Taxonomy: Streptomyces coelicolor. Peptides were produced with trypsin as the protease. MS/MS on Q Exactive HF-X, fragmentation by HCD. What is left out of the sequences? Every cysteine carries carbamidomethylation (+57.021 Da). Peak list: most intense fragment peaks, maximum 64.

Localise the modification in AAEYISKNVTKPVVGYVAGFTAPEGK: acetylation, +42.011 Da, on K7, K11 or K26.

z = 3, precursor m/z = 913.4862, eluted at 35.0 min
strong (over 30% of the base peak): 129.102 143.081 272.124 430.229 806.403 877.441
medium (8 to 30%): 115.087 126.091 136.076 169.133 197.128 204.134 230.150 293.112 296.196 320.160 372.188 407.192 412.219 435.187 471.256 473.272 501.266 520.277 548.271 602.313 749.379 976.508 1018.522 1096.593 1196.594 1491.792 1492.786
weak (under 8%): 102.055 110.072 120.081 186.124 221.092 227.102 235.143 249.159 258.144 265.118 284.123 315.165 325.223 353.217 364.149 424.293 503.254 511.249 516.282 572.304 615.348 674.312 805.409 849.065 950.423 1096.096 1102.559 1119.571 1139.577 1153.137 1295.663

For b7 at 805.409, b9 at 1018.522 and b10 at 1119.571, K7 gives a match and placement on K11 gives none. Looking at y2 at 204.134, y4 at 430.229 and y8 at 806.403, the match is with K7, not with K26. It sits on K7: AAEYISK[Acetyl]NVTKPVVGYVAGFTAPEGK.

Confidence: confident, 99%
Fragment matches: 430.229 y4; 272.124 b3; 806.403 y8; 877.441 y9; 143.081 b2; 129.102 y1-H2O; 435.187 b4; 136.076 imm. Y; 204.134 y2; 501.266 y5; 602.313 y6; 115.087 a2; 1196.594 y12; 169.133 internal PV-CO; 976.508 y10; 197.128 internal PV; 126.091 imm. K(ac)-NH3; 1096.593 y21 2+ isotope; 230.150 internal TK; 548.271 b5; 407.192 a4; 749.379 y7; 471.256 internal SK[Acetyl]NV; 1492.786 y15 isotope; 1491.792 y15; 412.219 y4-H2O; 1018.522 b9; 296.196 internal PVV; 372.188 internal SK[Acetyl]N; 293.112 internal EY; 320.160 internal VGY; 520.277 a5; 353.217 internal PVVG; 364.149 internal AEY; 258.144 internal SK[Acetyl]; 102.055 imm. E; 516.282 internal PVVGY; 227.102 internal PE; 1295.663 y13; 315.165 y3-H2O; 1096.096 y21 2+; 1139.577 y11; 615.348 internal PVVGYV; 1119.571 b10; 284.123 internal PEG; 120.081 imm. F; 186.124 y2-H2O; 265.118 internal EY-CO; 424.293 internal KPVV; 221.092 internal GY; 325.223 internal KPV; 805.409 b7